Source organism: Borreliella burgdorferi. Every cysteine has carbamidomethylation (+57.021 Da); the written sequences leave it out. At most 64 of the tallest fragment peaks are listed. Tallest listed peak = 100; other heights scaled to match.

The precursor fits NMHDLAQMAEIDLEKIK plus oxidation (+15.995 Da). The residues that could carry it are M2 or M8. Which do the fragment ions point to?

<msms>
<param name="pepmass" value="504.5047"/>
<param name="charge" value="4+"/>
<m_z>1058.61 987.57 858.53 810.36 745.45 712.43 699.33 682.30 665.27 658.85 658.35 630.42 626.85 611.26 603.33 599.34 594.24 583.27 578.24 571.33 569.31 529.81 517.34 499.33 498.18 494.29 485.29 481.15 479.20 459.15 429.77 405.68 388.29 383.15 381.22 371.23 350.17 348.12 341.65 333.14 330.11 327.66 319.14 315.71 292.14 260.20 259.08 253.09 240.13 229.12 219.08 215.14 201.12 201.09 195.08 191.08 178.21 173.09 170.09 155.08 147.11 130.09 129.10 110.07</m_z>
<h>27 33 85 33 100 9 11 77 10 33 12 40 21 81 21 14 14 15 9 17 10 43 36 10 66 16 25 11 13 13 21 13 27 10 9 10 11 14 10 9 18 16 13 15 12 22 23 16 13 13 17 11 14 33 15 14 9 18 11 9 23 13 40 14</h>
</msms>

The site is M8, and the peptide is written NMHDLAQM[Oxidation]AEIDLEKIK. The ions b4 at 498.18, b5 at 611.26 and b6 at 682.30 fit M8 and not M2.

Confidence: 99%
Ions assigned:
- 110.07: immonium H
- 129.10: y1-H2O
- 130.09: y1-NH3
- 147.11: y1
- 173.09: AE-CO internal
- 191.08: M[Oxidation]A-CO internal
- 201.09: AE internal
- 201.12: DL-CO internal
- 219.08: M[Oxidation]A internal
- 229.12: DL internal
- 253.09: HD internal
- 260.20: y2
- 315.71: y5^2
- 330.11: M[Oxidation]AE-H2O internal
- 333.14: b6-NH3^2
- 341.65: b6^2
- 348.12: M[Oxidation]AE internal
- 371.23: LEK internal
- 383.15: b3
- 388.29: y3
- 405.68: b7^2
- 429.77: y7^2
- 479.20: b8^2
- 481.15: b4-NH3
- 485.29: y8-H2O^2
- 494.29: y8^2
- 498.18: b4
- 499.33: y4-H2O
- 517.34: y4
- 529.81: y9^2
- 571.33: y10-CH4SO^2
- 583.27: a5
- 594.24: b5-NH3
- 603.33: y10^2
- 611.26: b5
- 630.42: y5
- 658.35: y11-H2O^2
- 658.85: y11-NH3^2
- 665.27: b6-NH3
- 682.30: b6
- 745.45: y6
- 810.36: b7
- 858.53: y7
- 987.57: y8
- 1058.61: y9